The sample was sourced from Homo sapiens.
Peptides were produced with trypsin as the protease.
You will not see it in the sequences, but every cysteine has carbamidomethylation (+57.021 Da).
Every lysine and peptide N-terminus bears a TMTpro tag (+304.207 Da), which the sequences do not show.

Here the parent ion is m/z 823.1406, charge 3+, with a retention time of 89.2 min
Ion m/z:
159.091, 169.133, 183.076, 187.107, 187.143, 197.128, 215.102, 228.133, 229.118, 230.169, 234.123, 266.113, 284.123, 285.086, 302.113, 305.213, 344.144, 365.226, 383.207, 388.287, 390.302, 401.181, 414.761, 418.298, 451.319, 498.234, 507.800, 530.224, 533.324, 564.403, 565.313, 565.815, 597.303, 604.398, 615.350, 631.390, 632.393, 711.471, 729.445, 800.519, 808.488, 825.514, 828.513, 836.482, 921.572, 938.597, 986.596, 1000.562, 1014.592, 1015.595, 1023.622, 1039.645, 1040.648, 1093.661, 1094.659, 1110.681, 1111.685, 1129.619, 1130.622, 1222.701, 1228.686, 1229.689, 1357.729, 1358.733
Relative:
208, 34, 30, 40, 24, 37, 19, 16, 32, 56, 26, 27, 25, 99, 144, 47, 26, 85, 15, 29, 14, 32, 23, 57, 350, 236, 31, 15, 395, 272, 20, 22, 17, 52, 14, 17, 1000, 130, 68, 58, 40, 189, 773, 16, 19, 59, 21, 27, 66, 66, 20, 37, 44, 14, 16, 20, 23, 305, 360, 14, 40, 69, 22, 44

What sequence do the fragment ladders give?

From precursor m/z 823.1406 and charge 3+, the neutral mass comes to 2466.400 Da.

y ions read from the C-terminal end; the starting point is water plus a proton (19.018):
y1 451.319: +432.301 = K(+304.21)
y2 564.403: +113.084 = L/I
y3 711.471: +147.068 = F
y4 825.514: +114.043 = N
y5 938.597: +113.083 = L/I
y6 1039.645: +101.048 = T
y7 1110.681: +71.036 = A
Last y ion to MH+: 1356.73 = an unresolved gap

Starting from a proton (1.007), the b series reads from the N-terminus:
b1 418.298: +417.291 = L/I with the terminal +304.21
b2 533.324: +115.026 = D
b3 632.393: +99.069 = V
b4 729.445: +97.052 = P
b5 828.513: +99.068 = V
b6 1014.592: +186.079 = W
b7 1129.619: +115.027 = D
b8 1228.686: +99.067 = V
b9 1357.729: +129.043 = E

The peptide matched here is LDVPVWDVEATLNFLK; its mass is calculated as 2466.402 Da. The ladders do not distinguish L from I.

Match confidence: high
Labelled peaks:
- 159.09: W immonium
- 169.13: internal VP-CO
- 187.11: internal DV-CO
- 197.13: internal VP
- 215.10: internal DV
- 228.13: internal LN
- 229.12: internal VE
- 302.11: internal WD
- 305.21: cleaved tag
- 344.14: internal DVE
- 383.21: internal PVW
- 390.30: a1
- 401.18: internal VWD
- 418.30: b1
- 451.32: y1
- 498.23: internal PVWD
- 530.22: internal WDVE
- 533.32: b2
- 564.40: y2
- 597.30: internal PVWDV
- 604.40: a3
- 632.39: b3
- 711.47: y3
- 729.45: b4
- 800.52: a5
- 808.49: y4-NH3
- 825.51: y4
- 828.51: b5
- 921.57: y5-NH3
- 938.60: y5
- 986.60: a6
- 1014.59: b6
- 1015.60: b6 M+1
- 1039.65: y6
- 1040.65: y6 M+1
- 1093.66: y7-NH3
- 1094.66: y7-NH3 M+1
- 1110.68: y7
- 1111.69: y7 M+1
- 1129.62: b7
- 1130.62: b7 M+1
- 1222.70: y8-NH3
- 1228.69: b8
- 1357.73: b9